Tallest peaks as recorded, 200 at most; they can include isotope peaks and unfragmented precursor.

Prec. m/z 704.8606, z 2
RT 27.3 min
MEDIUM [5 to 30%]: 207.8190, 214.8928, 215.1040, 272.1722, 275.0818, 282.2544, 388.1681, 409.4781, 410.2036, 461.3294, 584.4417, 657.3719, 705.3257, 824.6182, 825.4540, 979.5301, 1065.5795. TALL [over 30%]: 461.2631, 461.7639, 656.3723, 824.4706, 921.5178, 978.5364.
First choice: VDESGPPAPSK(+72.02)PR
Reliability: 0.75
Fragment ions:
| m/z | ion |
|---|---|
| 272.17 | y2 |
| 656.37 | y5 |
| 824.47 | y7 |
| 921.52 | y8 |
| 461.26 | y8^2 |
| 978.54 | y9 |
| 1065.58 | y10 |
| 215.10 | b2 |
| 461.76 | y8^2+i |
| 657.37 | y5+i |

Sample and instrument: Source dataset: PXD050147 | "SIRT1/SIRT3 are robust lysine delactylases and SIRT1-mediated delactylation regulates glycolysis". organism=Homo sapiens. Recorded for this sample: strain: HepG2; material: cells; health: hepatoblastoma; genotype: SIRT1 knockout; extract: lysine lactylation peptide enrichment (pan anti-Kla). Proteolysis: trypsin. Spectra from Q Exactive HF, fragmentation method HCD.